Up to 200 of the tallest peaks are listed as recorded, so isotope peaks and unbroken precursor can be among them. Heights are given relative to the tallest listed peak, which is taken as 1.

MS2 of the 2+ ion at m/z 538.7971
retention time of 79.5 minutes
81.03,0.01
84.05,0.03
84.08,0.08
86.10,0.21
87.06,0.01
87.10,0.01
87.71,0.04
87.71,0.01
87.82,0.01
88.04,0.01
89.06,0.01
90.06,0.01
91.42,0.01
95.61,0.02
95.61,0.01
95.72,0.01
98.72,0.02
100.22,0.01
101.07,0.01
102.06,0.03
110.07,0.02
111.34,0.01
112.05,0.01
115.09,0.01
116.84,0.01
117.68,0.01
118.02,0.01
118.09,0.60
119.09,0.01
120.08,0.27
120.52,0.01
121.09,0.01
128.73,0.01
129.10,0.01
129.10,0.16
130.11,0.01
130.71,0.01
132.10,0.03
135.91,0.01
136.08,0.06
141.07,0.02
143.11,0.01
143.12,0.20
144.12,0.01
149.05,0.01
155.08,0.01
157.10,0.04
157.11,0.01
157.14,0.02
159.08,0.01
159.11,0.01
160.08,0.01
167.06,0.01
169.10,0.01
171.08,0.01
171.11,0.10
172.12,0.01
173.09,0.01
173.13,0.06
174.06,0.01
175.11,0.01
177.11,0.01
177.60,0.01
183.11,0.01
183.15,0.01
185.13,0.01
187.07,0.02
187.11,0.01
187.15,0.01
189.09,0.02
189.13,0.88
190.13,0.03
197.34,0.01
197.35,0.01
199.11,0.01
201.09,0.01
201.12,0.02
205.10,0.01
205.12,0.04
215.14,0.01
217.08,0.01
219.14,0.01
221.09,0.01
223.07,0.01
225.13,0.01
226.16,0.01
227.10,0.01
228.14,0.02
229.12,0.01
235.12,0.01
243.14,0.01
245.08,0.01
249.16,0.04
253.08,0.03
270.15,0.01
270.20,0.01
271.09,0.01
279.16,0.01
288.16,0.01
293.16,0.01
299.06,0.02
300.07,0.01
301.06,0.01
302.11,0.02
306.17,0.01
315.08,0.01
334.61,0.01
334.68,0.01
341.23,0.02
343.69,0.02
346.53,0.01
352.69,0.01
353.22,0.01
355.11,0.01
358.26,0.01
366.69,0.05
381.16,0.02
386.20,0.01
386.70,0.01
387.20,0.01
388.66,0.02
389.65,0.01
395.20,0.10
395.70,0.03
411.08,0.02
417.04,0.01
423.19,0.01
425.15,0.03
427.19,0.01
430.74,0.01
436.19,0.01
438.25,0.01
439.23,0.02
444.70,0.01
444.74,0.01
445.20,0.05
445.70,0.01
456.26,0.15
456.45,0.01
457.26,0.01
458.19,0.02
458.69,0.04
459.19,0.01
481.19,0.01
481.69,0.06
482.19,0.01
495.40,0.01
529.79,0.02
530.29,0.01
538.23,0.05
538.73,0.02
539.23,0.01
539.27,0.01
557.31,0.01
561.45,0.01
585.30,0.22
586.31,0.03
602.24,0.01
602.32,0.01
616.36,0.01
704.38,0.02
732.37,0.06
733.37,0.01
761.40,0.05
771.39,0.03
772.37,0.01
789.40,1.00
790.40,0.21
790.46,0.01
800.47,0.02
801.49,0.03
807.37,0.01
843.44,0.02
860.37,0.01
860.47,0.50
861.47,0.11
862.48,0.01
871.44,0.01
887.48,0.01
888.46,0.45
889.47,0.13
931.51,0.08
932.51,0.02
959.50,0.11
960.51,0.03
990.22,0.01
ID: RLADEFGVAV
Est. probability: 0.99
Modifications: none
Chemical formula: C48H77N13O15
Theoretical neutral mass: 1075.5662 Da
Mass error: +12.5 ppm
Intensity explained: 76%
Bond coverage: 8 of 9
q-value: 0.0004
Taxon: Homo sapiens
Fragment assignments:
mz,ion
84.05,immonium E-H2O
86.10,immonium L/I
87.10,immonium L/I M+1
88.04,immonium D
102.06,immonium E
118.09,y1+
119.09,y1+ M+1
120.08,immonium F
121.09,immonium F M+1
129.10,int. GV-CO
130.11,int. GV-CO M+1
157.10,int. GV
157.14,int. LA-CO
159.08,int. AD-CO
171.11,y2-H2O+
172.12,y2-H2O+ M+1
185.13,int. LA
187.07,int. AD
189.13,y2+
190.13,y2+ M+1
205.10,int. FG
217.08,int. DE-CO
228.14,int. GVA
245.08,int. DE
270.20,b2+
293.16,b5++
341.23,b3+
366.69,b6++
386.20,b7-H2O++
386.70,b7-H2O++ M+1
395.20,b7++
395.70,b7++ M+1
438.25,b4-H2O+
439.23,b4-NH3+
444.74,b8++
456.26,b4+
457.26,b4+ M+1
529.79,precursor-H2O++
530.29,precursor-H2O++ M+1
557.31,a5+
585.30,b5+
586.31,b5+ M+1
704.38,a6+
732.37,b6+
733.37,b6+ M+1
761.40,a7+
771.39,b7-H2O+
772.37,b7-NH3+
789.40,b7+
790.40,b7+ M+1
860.47,a8+
861.47,a8+ M+1
862.48,a8+ M+2
871.44,b8-NH3+
888.46,b8+
889.47,b8+ M+1
931.51,a9+
932.51,a9+ M+1
959.50,b9+
960.51,b9+ M+1

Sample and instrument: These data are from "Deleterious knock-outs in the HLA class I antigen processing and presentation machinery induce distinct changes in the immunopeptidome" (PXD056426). The sample was obtained from Homo sapiens. Conditions of this sample: strain: HAP1; material: cultured cells; extract: HLA class I immunopeptides (W6/32 immunoprecipitation). Prep note: protease digestion skipped. Spectra were acquired by HCD fragmentation; the instrument was Q Exactive HF.